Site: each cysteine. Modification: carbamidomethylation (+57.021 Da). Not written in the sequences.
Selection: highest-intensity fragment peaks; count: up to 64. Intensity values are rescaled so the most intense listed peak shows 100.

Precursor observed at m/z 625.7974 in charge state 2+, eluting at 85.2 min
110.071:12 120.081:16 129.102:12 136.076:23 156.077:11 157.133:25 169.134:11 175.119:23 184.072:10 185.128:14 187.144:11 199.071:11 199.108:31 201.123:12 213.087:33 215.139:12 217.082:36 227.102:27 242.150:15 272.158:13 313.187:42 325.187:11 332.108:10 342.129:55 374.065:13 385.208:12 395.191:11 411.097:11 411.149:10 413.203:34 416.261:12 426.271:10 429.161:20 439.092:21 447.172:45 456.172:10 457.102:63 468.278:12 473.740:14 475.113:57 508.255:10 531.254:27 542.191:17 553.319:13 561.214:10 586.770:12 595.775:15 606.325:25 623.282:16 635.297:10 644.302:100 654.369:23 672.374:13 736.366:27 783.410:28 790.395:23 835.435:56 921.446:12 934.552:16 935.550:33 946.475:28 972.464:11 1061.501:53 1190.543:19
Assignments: {"imm. Y": 136.076, "a2+": 157.133, "b2+": 185.128, "y2-H2O+": 217.082, "b3+": 313.187, "y3-H2O+": 332.108, "b4+": 426.271, "y4-H2O+": 429.161, "y4+": 447.172, "y5+": 561.214, "b6-H2O+": 672.374}
Peptide call: AIQLTYNPDES
ID confidence: near certain, 99%
Also possible: nothing close
Modifications: none
Elemental formula: C54H83N13O21
Matched intensity: 17%
Bonds covered: 5 of 10
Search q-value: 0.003
Protein match: Fibrinogen gamma chain (FGG, P02679)
Specificity: one end was not made by the enzyme
Order not shown by the fragments: A1-I2, T5-Y6, P8-S11

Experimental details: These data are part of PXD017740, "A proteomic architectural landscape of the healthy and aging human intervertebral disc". Sample source (organism): Homo sapiens. Spatial proteomics of human lumbar intervertebral discs from a young and an aged cadaver, sampling 11 locations (outer and inner annulus fibrosus, nucleus pulposus and transition zone) across three disc levels to build a reference proteome and describe age-related changes. Recorded for this sample: material: intervertebral disc; extract: 4M guanidine hydrochloride extract, tryptic peptides; fraction: high pH reversed-phase fraction 2. Cleaved with trypsin. Acquisition details: instrument Orbitrap Fusion Lumos, fragmentation HCD.